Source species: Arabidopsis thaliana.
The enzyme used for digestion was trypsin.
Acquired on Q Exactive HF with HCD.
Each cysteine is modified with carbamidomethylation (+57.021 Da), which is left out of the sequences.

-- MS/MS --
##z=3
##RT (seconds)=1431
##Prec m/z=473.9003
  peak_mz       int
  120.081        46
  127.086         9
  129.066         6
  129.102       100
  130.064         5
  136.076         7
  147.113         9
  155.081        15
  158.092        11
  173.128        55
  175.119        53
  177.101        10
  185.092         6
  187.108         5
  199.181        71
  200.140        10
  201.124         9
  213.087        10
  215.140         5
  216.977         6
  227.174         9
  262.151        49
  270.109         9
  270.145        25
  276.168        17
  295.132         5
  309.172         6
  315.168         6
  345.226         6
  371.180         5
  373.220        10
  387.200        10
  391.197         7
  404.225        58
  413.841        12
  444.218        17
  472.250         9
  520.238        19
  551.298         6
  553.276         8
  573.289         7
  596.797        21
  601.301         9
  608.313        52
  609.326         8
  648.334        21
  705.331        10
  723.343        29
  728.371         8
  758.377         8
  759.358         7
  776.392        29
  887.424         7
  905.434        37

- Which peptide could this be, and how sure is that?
    AKDVEGPDGFQTR	confident

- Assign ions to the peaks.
  120.081 imm F
158.092 y1-NH3
175.119 y1
200.140 b2
270.109 int. GPD
276.168 y2
315.168 b3
387.200 y3-NH3
404.225 y3
551.298 y4
553.276 y10++
608.313 y5
705.331 y6-H2O
723.343 y6

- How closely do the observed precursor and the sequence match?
  Using the theoretical m/z of 473.9003, one obtains an error of 0.0 ppm.

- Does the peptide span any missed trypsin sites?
  Missed cleavage count: 1; located after K2.